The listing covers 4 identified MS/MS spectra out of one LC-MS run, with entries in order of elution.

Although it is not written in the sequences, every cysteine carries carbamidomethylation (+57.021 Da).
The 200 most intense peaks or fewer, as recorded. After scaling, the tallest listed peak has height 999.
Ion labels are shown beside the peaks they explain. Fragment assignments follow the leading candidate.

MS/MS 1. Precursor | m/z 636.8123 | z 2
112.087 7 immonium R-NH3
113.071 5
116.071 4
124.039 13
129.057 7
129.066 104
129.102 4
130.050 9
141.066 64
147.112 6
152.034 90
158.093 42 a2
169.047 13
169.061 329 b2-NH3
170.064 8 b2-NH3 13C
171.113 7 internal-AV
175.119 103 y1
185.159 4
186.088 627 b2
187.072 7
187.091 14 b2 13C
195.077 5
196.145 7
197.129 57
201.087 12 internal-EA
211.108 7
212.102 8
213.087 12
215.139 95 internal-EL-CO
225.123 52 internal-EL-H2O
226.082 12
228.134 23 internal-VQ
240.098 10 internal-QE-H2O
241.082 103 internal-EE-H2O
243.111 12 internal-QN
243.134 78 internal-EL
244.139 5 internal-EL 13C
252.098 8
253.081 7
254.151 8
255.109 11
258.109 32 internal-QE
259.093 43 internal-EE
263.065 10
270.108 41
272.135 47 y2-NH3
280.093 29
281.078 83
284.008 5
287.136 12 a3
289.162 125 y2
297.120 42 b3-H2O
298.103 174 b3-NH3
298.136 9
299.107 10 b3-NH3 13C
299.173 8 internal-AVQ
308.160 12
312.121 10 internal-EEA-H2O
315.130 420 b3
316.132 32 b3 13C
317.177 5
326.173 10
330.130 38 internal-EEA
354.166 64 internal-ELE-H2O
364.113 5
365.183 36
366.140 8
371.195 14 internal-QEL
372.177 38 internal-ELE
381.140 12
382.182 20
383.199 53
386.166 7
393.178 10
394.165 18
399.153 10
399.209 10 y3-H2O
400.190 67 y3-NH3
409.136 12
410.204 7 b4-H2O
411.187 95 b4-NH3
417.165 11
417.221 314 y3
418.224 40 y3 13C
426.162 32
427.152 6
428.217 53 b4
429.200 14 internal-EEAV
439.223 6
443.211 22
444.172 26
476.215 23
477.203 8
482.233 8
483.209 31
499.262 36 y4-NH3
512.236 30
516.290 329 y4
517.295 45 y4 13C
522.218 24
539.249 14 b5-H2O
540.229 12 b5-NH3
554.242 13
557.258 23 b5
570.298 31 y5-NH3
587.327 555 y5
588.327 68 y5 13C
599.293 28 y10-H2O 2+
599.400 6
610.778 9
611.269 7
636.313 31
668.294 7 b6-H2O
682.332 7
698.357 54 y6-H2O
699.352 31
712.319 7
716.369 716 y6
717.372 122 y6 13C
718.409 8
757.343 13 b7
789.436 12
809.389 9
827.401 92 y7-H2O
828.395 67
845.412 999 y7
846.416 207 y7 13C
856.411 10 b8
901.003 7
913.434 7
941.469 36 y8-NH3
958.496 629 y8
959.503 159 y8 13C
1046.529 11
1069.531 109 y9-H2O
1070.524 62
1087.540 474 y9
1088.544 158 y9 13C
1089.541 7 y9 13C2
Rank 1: GQELEEAVQNR
Reliability: near certain, 99%
Mass error: -0.4 ppm; Cleavages seen: 9 of 10; Protein's organism: Homo sapiens

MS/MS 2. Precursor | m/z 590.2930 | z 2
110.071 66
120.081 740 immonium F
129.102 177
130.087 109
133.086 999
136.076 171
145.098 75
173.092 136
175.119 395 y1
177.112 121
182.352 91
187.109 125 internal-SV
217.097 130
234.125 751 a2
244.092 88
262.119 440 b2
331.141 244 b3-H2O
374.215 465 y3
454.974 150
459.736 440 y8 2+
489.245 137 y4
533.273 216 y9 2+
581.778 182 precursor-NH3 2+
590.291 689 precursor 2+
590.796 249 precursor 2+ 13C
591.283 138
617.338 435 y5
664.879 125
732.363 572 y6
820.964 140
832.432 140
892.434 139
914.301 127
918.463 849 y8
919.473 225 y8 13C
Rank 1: NFSVDKDAQR
Reliability: near certain, 99%
Mass error: +2.9 ppm; Cleavages seen: 7 of 9; Protein's organism: Homo sapiens

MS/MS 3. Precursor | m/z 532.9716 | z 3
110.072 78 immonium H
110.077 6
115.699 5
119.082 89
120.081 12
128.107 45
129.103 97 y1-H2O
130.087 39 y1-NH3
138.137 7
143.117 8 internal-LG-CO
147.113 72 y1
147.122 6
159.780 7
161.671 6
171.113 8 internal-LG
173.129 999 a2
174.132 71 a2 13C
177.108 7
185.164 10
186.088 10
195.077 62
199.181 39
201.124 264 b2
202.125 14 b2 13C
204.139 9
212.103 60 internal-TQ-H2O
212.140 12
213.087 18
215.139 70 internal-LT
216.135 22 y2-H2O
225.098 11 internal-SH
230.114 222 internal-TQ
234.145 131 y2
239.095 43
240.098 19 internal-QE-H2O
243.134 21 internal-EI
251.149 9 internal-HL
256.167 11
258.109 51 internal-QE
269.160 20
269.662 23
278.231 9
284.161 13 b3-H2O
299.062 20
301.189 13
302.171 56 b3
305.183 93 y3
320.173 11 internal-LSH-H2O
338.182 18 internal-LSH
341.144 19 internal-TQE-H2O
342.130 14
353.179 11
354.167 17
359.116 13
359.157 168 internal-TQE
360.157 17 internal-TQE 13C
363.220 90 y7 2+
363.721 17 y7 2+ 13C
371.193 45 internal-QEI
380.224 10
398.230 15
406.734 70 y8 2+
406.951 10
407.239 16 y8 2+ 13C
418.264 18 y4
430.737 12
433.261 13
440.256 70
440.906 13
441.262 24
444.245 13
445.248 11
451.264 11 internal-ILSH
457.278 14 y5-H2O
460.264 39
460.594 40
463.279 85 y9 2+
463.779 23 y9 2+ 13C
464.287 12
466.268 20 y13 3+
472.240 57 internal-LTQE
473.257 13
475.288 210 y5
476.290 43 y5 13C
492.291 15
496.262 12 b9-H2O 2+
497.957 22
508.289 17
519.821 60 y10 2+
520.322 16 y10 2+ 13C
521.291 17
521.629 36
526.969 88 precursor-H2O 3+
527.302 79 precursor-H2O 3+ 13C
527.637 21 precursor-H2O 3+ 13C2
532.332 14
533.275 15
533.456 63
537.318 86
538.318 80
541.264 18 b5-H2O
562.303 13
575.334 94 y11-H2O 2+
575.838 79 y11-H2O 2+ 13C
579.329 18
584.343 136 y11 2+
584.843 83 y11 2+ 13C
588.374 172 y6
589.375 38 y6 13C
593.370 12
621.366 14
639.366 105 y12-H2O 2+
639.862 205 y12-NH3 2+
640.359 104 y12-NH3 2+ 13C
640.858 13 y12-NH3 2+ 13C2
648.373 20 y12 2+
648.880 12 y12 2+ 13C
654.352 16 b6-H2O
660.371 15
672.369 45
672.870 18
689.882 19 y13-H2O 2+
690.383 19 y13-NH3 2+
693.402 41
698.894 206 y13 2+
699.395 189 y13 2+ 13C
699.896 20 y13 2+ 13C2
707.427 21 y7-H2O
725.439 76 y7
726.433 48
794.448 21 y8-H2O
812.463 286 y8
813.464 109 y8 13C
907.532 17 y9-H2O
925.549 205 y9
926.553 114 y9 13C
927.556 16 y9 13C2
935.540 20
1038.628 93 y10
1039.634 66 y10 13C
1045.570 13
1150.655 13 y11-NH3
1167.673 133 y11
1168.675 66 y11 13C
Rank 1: SLTQEILSHLGLASK
Reliability: near certain, 99%
Mass error: +2.9 ppm; Cleavages seen: 13 of 14; Protein's organism: Homo sapiens

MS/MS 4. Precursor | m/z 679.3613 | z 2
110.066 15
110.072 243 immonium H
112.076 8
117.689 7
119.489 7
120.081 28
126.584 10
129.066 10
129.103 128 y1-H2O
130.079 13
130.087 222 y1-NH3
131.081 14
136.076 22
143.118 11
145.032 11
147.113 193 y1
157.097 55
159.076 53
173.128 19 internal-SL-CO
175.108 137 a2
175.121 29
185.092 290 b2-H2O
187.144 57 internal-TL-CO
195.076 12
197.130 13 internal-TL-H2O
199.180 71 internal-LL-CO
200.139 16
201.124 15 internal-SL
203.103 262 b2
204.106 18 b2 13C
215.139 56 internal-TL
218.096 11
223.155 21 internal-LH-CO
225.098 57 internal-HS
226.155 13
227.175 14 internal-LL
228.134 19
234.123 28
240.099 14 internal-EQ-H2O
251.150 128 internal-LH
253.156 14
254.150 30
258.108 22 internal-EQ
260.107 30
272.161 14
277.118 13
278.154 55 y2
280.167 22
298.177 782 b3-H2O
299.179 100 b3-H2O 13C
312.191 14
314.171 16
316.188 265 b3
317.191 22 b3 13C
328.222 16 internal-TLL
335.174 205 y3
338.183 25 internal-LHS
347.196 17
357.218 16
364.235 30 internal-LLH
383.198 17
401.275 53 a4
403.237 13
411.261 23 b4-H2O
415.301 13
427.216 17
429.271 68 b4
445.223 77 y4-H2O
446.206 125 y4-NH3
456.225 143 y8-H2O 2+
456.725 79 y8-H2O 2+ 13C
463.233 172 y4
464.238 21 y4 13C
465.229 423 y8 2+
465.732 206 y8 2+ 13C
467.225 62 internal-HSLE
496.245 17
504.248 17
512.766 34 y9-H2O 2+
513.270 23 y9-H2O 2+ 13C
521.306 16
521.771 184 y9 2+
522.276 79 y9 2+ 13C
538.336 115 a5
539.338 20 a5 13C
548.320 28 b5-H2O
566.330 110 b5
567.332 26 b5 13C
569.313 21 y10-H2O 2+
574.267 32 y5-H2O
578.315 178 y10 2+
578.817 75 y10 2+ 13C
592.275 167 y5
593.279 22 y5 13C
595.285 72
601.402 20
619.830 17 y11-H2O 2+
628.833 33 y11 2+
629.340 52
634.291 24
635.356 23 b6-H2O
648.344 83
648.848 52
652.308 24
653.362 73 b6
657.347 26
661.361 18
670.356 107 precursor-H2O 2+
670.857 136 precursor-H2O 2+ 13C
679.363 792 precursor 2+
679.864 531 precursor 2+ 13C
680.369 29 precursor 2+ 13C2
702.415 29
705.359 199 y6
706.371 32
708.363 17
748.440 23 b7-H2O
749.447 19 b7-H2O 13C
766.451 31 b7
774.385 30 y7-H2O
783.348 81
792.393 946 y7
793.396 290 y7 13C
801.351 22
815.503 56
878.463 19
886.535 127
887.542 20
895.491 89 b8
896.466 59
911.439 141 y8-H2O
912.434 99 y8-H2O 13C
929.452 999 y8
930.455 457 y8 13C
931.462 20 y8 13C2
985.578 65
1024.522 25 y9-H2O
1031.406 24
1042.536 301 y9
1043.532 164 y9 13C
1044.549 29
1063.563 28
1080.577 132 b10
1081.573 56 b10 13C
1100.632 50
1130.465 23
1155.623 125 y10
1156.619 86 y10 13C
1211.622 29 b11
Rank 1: TTLLHSLEQGMK
Reliability: near certain, 99%
Mass error: +0.7 ppm; Cleavages seen: 11 of 11; Protein's organism: Homo sapiens

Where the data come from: The sample analysed here came from Homo sapiens. Precursors were fragmented using HCD.